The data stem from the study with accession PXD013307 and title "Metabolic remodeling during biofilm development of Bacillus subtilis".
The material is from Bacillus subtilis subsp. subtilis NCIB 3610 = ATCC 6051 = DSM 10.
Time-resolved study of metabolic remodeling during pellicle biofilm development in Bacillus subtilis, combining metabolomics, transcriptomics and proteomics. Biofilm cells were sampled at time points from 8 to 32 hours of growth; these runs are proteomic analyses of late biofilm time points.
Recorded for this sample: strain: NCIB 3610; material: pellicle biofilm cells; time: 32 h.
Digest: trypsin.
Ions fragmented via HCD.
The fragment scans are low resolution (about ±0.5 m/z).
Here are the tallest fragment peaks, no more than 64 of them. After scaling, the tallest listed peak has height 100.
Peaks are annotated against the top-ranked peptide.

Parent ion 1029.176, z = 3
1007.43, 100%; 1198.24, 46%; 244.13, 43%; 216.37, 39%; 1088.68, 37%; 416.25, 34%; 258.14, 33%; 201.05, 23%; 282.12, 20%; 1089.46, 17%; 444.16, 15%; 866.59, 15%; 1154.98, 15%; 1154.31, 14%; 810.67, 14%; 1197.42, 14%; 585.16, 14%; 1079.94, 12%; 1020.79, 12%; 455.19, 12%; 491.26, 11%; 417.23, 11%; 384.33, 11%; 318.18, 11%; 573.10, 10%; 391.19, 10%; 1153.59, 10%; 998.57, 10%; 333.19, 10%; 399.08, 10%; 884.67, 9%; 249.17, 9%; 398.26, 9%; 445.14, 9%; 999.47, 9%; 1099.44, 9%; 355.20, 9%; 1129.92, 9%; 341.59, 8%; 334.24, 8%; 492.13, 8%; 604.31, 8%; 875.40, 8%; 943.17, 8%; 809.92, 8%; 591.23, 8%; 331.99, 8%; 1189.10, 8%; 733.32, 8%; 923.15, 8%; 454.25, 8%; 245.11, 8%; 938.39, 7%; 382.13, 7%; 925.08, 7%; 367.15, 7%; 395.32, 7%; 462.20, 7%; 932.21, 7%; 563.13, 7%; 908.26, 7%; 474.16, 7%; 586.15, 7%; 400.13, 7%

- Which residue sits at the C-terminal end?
  K (lysine).

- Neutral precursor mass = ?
  3084.506 Da, calculated as (m/z − 1.00728) × 3.

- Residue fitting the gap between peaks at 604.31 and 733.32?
  The residue matching the gap of 129.01 is glutamate (E), residue mass 129.04.

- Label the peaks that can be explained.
  333.19  y3
491.26  y5
604.31  y6
733.32  y7
367.15  y7²⁺
809.92  y14²⁺
866.59  y15²⁺
923.15  y16²⁺
1007.43  y18²⁺
1088.68  y19²⁺
1154.31  y20²⁺
1197.42  y21²⁺
201.05  b2
258.14  b3
444.16  b4
591.23  b5
474.16  y5-NH3
416.25  y4-H2O or a4

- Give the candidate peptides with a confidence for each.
  TVGWFTSMYPALISFENHRDELGTSVK, 0.99